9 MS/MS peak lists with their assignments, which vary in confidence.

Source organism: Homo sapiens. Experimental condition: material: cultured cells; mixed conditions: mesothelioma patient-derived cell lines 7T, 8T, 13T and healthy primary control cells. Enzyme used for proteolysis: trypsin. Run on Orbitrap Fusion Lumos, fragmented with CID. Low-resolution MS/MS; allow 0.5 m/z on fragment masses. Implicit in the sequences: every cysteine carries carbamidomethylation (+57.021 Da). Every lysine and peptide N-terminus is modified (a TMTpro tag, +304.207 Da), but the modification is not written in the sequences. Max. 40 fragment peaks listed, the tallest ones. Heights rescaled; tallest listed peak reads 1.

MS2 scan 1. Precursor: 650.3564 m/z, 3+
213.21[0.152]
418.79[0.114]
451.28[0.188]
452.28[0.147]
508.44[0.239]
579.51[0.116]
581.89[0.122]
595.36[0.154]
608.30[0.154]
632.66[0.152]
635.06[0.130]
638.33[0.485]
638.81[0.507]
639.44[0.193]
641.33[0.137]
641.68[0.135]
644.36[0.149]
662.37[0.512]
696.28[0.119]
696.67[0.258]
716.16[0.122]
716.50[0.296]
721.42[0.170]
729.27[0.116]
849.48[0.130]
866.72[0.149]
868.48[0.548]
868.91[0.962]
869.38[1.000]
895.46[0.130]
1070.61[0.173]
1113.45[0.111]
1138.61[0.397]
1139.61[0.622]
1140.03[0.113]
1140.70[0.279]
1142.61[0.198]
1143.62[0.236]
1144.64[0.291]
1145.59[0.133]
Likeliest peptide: GLGPSPAGDGPSGSGK (prob. 0.90)
Mods: only the fixed ones; Protein: Bcl2-associated agonist of cell death (BAD, Q92934); Organism: Homo sapiens
Identified fragments:
- y1 +K, 451.28
- y2 +G, 508.44
- y3 +S, 595.36
- y6^2+ +PSG, 418.79
- b5, 716.50
- b10, 1113.45
- y11-H2O^2+, 608.30
- b14^2+ or y5-H2O, 721.42
- parent-H2O^3+, 644.36

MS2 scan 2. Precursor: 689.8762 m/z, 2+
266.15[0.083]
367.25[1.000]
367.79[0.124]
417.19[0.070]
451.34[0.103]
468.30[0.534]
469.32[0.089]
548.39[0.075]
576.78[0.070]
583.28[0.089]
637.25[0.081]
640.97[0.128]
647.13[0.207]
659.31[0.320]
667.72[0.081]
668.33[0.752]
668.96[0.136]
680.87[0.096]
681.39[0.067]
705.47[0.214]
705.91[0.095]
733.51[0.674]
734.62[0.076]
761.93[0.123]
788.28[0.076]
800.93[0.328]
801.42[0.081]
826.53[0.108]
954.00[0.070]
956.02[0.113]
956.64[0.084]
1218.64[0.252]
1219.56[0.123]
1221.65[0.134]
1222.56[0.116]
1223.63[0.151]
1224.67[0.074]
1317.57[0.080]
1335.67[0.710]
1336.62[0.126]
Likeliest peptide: LEQELTEGR (prob. 0.60) or REEGGGTRGR (prob. 0.10)
Identified fragments, assuming the first:
- y7^2+, 417.19
- parent-H2O^2+, 680.87

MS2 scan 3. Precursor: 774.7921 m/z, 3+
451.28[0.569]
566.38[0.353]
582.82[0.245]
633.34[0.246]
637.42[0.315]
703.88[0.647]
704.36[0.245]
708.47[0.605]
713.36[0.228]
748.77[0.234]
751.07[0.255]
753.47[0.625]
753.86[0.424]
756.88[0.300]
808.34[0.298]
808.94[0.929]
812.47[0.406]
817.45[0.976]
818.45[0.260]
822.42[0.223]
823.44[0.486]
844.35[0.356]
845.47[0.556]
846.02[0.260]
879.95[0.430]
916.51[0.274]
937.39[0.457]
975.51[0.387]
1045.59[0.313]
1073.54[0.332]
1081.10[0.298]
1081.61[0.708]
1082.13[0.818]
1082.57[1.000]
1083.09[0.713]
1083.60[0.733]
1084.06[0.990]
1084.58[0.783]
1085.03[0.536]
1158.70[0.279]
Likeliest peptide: NVDKVLEVPPVVYSR (prob. 0.90)
Mods: only the fixed ones; Protein: Cytosolic acyl coenzyme A thioester hydrolase (ACOT7, O00154); Organism: Homo sapiens
Identified fragments:
- y7, 817.45
- y8 +V, 916.51
- y9 +E, 1045.59
- y10 +L, 1158.70
- y12^2+ +KV, 845.47
- b3 +NVD, 633.34
- b5^2+ +KV, 582.82
- b7^2+ +LE, 703.88
- b8^2+ +V, 753.47
- y7 iso1, 818.45

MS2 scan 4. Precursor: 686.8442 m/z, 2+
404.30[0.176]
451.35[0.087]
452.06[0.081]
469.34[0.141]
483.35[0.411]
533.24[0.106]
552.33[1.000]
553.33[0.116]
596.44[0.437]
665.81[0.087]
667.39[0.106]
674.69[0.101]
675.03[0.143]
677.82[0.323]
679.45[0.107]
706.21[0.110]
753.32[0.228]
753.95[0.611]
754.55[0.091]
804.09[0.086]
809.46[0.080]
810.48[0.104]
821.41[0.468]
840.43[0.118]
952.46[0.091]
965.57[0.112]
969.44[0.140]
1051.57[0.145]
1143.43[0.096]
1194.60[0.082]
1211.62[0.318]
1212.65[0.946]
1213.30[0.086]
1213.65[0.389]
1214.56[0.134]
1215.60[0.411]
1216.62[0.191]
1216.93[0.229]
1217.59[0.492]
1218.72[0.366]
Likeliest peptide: GTNEDMVFR (prob. 0.98)
Mods: only the fixed ones; Protein: EGF-like repeat and discoidin I-like domain-containing protein 3 (EDIL3, O43854); Organism: Homo sapiens
Identified fragments:
- y4, 552.33
- y5 +D, 667.39
- b4, 706.21
- b5 +D, 821.41
- b6 +M, 952.46
- b7 +V, 1051.57
- y3-NH3, 404.30
- parent-H2O^2+, 677.82
- y4 iso1, 553.33

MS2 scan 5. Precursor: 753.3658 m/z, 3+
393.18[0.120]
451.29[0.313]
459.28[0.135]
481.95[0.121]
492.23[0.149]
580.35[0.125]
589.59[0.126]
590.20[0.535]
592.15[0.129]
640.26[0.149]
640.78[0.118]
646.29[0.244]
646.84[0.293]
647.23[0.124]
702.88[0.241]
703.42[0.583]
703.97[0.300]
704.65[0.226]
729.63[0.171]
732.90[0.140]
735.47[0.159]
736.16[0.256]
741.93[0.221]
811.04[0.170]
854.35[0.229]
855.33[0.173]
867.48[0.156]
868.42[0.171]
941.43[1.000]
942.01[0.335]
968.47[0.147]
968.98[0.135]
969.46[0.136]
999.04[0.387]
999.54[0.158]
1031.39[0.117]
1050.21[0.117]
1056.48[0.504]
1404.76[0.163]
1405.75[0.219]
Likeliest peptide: NENLAANFLLSQNFDDE (prob. 0.60)
Identified fragments:
- y7, 854.35
- b6^2+, 459.28
- b7 +N, 1031.39
- b8^2+ +F, 590.20
- b9^2+ +L, 646.84
- b10 +L, 1404.76
- b10^2+, 702.88
- b13^2+ +SQN, 867.48
- b14^2+ +F, 941.43
- b16^2+ +DD, 1056.48

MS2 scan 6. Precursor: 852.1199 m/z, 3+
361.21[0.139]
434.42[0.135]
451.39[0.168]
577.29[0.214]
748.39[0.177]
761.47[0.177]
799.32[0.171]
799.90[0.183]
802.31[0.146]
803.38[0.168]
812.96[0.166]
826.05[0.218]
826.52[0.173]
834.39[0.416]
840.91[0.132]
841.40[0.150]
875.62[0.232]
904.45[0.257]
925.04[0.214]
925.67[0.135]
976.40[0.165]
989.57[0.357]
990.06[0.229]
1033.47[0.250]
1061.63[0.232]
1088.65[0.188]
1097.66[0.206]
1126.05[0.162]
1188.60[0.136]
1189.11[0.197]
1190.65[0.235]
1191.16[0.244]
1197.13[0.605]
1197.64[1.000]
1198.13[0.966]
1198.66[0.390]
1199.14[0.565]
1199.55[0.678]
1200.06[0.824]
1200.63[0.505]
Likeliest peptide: EGQEEVLKEVVESEGER (prob. 0.99)
Mods: only the fixed ones; Protein: SWI/SNF complex subunit SMARCC2 (SMARCC2, Q8TAQ2); Organism: Homo sapiens
Identified fragments:
- y3 +GER, 361.21
- y5 +SE, 577.29
- y8 +VVE, 904.45
- y9 +E, 1033.47
- b1 +E, 434.42
- b4 +GQE, 748.39
- b6 +EV, 976.40
- b8^2+ +LK, 761.47
- b9^2+ +E, 826.05
- b10^2+ +V, 875.62
- b11^2+ +V, 925.04
- b12^2+ +E, 989.57
- b14^2+ +SE, 1097.66
- b15^2+ +G, 1126.05
- b16^2+ +E, 1190.65
- b14-H2O^2+, 1088.65

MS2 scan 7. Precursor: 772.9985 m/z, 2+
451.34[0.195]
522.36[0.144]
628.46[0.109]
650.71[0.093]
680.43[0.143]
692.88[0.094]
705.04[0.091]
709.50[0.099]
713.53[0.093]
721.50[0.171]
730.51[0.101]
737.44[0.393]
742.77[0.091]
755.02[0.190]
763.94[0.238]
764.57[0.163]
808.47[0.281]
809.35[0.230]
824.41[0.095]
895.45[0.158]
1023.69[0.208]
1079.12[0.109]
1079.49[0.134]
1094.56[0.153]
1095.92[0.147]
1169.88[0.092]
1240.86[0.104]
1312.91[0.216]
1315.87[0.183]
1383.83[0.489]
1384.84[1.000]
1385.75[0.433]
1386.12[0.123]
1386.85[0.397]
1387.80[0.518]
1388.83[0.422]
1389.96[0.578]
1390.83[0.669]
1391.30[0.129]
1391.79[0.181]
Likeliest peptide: KSAGAAK (prob. 0.99)
Mods: only the fixed ones; Protein: Histone H1.4 (H1-4, P10412); Organism: Homo sapiens
Identified fragments:
- y1 +K, 451.34
- y2 +A, 522.36
- y5 +AGA, 721.50
- y6 +S, 808.47
- b1 +K, 737.44
- b2 +S, 824.41
- b3 +A, 895.45
- b5 +GA, 1023.69
- b6 +A, 1094.56
- a1, 709.50
- parent-H2O^2+, 763.94

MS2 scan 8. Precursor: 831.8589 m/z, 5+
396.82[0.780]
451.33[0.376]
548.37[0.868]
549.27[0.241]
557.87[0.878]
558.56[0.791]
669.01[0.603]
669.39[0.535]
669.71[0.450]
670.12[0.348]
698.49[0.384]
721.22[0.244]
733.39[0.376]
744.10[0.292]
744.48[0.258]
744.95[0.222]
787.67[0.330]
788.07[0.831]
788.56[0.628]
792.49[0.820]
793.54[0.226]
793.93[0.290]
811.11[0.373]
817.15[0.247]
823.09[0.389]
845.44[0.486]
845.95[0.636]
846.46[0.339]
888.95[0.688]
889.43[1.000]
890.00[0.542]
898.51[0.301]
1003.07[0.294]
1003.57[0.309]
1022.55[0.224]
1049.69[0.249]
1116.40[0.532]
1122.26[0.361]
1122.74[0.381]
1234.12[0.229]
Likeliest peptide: KYTLPPGVDPTQVSSSLSPEGTLTVEAPM[+15.9949]PK (prob. 0.90)
Mods: oxidation on M29; Protein: Heat shock protein beta-1 (HSPB1, P04792); Organism: Homo sapiens
Identified fragments:
- y1 +K, 451.33
- y2 +P, 548.37
- y4 +PM[+15.9949], 792.49
- y4^2+, 396.82
- b4^2+, 557.87
- b13^2+, 1003.07
- b18^2+, 1234.12
- y5-H2O or y13^2+, 845.44
- b11^2+ or y14^2+, 889.43
- y2 iso1, 549.27
- y4 iso1, 793.54

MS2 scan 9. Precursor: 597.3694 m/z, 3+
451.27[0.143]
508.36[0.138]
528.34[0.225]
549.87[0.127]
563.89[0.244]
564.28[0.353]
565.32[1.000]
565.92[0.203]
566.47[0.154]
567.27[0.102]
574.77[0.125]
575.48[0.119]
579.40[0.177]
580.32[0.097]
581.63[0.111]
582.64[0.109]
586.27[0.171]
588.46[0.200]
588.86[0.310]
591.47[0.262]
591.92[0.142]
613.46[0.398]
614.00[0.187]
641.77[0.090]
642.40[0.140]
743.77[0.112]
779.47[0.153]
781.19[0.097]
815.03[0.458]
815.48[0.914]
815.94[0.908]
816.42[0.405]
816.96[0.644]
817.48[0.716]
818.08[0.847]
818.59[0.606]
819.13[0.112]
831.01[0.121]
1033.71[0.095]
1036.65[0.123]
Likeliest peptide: KSSGSAVGGK (prob. 0.85)
Mods: only the fixed ones; Protein: MAP/microtubule affinity-regulating kinase 3 (MARK3, P27448); Organism: Homo sapiens
Identified fragments:
- y1 +K, 451.27
- y2 +G, 508.36
- y3 +G, 565.32
- b5^2+, 528.34
- b6^2+ +A, 564.28
- b7^2+ +V, 613.46
- b8^2+ +G, 641.77
- parent-H2O^3+, 591.47